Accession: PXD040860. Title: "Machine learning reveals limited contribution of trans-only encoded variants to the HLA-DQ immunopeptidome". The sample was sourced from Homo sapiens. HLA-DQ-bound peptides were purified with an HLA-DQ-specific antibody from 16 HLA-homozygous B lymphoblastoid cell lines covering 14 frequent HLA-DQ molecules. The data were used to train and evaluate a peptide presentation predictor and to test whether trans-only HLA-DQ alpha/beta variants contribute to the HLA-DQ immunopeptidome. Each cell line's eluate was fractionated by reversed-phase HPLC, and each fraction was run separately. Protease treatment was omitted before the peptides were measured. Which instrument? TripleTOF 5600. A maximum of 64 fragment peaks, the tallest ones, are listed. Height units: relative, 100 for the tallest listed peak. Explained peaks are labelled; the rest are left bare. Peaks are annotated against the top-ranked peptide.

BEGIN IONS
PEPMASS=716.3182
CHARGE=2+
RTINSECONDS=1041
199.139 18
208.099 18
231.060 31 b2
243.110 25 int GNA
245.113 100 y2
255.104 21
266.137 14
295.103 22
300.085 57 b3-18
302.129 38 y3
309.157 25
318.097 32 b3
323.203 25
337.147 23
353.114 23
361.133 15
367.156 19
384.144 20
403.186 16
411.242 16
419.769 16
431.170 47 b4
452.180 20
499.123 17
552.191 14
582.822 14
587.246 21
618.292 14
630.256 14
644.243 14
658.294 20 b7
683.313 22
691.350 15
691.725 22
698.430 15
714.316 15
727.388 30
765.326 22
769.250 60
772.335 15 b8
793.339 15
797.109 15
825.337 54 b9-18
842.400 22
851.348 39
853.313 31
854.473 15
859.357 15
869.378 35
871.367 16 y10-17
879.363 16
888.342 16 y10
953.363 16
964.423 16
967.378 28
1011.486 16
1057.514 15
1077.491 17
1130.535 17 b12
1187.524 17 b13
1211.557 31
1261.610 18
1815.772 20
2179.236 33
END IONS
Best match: DDSLIGGNASAEGPE - 99%
Modified residues: none
Chemical formula: C57H90N16O27
Precursor error: +4.0 ppm
Matched intensity: 32%
Cleavages seen: 8 of 14
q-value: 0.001
Source protein: Translationally-controlled tumor protein (TPT1, P13693)
Residues: 44-58
Observed mass: 1430.622 Da
Order taken from the database: A9-E12, P14-E15